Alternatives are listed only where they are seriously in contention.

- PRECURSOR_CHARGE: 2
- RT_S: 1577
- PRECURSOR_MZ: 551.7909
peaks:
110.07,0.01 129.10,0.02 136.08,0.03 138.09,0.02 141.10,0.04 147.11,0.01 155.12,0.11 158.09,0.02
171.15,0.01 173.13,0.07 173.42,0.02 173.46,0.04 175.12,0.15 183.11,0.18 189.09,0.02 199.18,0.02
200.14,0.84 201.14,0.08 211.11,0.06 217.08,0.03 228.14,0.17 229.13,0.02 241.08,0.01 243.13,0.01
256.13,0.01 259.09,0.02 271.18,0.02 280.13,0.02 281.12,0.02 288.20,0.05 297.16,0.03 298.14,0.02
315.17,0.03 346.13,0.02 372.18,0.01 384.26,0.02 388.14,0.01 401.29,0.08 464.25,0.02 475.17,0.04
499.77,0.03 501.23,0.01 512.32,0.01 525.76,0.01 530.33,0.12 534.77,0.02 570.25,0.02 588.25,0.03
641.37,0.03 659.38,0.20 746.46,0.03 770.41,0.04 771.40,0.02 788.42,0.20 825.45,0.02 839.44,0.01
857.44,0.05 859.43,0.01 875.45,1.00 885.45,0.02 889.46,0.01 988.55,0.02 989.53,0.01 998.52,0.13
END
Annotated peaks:
175.12 y1+ +R
288.20 y2+ +I
401.29 y3+ +L
530.33 y4+ +E
659.38 y5+ +E
788.42 y6+ +E
875.45 y7+ +S
228.14 b2+ +NL
315.17 b3+ +S
158.09 y1-NH3+
271.18 y2-NH3+
384.26 y3-NH3+
512.32 y4-H2O+
641.37 y5-H2O+
770.41 y6-H2O+
857.44 y7-H2O+
211.11 b2-NH3+
297.16 b3-H2O+
298.14 b3-NH3+
200.14 a2+
189.09 SE-CO internal
217.08 SE internal
241.08 EE-H2O internal
243.13 EL internal
259.09 EE internal
346.13 SEE internal
388.14 EEE internal
475.17 SEEE internal
Ranking:
1. NLSEEELIR, probability 99%
Modified residues: none | Theoretical neutral mass: 1101.5666 Da | Mass error: +0.6 ppm | Explained intensity: 74% | Backbone bonds with an ion: 7 of 8 | Neutral mass: 1101.567 Da | Residues the ladder does not order: N1-L2

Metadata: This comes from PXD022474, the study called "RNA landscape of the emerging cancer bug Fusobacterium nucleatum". Organism(s): Fusobacterium nucleatum subsp. nucleatum ATCC 23726. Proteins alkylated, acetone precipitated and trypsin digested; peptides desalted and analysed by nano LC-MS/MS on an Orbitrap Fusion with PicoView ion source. The sample: strain: ATCC 23726. The peptides come from proteins digested with trypsin. Fragmentation: HCD; instrument: Orbitrap Fusion.